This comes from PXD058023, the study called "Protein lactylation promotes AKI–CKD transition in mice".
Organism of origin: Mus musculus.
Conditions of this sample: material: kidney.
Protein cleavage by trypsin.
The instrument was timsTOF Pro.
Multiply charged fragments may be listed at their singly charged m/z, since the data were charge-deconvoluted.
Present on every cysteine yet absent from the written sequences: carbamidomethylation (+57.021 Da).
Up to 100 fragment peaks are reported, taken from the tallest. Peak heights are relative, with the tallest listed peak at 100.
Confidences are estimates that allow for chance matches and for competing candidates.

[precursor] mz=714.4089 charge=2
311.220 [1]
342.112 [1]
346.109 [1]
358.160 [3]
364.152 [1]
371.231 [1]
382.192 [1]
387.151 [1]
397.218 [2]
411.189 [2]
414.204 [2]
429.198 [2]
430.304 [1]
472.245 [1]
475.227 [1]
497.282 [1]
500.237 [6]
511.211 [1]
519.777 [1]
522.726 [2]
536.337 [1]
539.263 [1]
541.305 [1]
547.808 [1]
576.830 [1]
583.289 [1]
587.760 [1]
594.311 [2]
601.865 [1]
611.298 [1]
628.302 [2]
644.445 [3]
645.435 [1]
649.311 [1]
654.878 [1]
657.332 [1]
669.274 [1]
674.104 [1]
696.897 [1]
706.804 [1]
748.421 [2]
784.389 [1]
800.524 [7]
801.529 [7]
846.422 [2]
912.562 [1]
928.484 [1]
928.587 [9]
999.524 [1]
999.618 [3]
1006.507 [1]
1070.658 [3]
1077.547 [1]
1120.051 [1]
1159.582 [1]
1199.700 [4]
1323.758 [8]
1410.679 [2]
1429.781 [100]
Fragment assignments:
* 430.304 = y4
* 644.445 = y5 +K(hib)
* 800.524 = y7 +GV
* 928.587 = y8 +Q
* 999.618 = y9 +A
* 1070.658 = y10 +A
* 1199.700 = y11 +E
* 358.160 = b3 +EVE
* 429.198 = b4 +A
* 500.237 = b5 +A
* 628.302 = b6 +Q
* 784.389 = b8 +GV
* 411.189 = b4-H2O
* 472.245 = a5
* 371.231 = int. GVK(hib)
* 801.529 = y7 iso1
Interpretation: EVEAAQGVK(hib)ILGK
Confidence: high, 90%
Calculated monoisotopic mass: 1426.8031 Da
Mass error: +0.1 ppm
Intensity explained: 26%
Bond coverage: 7 of 12
Protein match: Eukaryotic translation initiation factor 5B (Eif5b, Q05D44)
Neutral mass: 1426.803 Da
Residues whose order the peaks leave open: E1-V2, G7-V8, I10-K13